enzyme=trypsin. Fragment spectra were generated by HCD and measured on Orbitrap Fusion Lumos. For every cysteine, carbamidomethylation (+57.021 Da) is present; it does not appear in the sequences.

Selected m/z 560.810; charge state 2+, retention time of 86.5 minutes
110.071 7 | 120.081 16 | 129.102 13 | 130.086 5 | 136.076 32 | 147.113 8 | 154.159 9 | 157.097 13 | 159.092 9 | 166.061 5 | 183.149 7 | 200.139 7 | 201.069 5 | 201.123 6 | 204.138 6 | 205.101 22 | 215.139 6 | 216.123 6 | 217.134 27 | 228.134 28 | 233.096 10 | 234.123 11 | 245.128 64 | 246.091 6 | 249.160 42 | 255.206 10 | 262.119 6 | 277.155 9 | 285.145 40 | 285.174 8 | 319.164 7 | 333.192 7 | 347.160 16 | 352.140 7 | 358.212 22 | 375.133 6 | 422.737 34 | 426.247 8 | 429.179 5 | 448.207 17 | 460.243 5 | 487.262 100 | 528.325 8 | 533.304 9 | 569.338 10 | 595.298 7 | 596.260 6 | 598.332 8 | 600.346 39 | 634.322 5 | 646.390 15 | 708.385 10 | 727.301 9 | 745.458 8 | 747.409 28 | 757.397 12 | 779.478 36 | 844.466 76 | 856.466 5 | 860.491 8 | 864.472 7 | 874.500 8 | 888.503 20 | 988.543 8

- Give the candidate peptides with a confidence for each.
  YIPFLPGTGR (almost certain, 99%)

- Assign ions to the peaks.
  y5 487.262, y6 600.346, y7 747.409, y8 844.466, y8++ 422.737, b2 277.155, a2 249.160, int. IPF 358.212, immonium F 120.081, immonium Y 136.076

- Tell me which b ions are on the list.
  b2.